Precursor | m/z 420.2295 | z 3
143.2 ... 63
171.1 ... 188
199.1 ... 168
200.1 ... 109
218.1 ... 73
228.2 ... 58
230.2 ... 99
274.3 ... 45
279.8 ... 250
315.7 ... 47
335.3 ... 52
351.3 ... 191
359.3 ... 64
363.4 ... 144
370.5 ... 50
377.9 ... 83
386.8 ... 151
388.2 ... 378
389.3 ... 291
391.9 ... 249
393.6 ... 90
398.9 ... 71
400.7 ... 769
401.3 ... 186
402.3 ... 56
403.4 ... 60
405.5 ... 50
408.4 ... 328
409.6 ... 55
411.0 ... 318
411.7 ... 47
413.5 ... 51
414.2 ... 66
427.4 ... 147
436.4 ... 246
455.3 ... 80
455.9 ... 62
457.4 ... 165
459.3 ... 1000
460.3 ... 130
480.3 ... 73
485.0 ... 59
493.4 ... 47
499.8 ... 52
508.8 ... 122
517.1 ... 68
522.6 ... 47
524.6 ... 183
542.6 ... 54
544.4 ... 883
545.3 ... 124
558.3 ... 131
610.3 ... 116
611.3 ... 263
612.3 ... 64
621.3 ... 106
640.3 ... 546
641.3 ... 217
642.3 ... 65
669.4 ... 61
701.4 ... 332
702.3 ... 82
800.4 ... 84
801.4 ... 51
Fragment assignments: [(274.3, "y2 +VR"), (388.2, "y3 +N"), (459.3, "y4 +A"), (230.2, "y4++"), (558.3, "y5 +V"), (279.8, "y5++"), (508.8, "y9++"), (701.4, "b6"), (351.3, "b6++"), (800.4, "b7 +V"), (400.7, "b7++"), (436.4, "b8++ +A"), (493.4, "b9++ +N"), (391.9, "b7-H2O++"), (427.4, "b8-H2O++"), (460.3, "y4 isotope"), (702.3, "b6 isotope"), (801.4, "b7 isotope")]
Candidate sequences: {"NKIETDVANVR": "99%"}
PTMs: none | Molecular formula: C52H91N17O19 | Mass error: -0.8 ppm | Bonds covered: 5 of 10 | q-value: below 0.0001 | Neutral mass: 1257.667 Da | Residues the ladder does not order: N1-K2, I3-D6, V10-R11

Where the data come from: The sample comes from Magallana gigas. Conditions of this sample: material: gill mitochondria; extract: phosphoprotein-enriched mitochondrial proteins. The peptides result from digestion with trypsin. Fragment masses are of low resolution, good to about 0.5 m/z.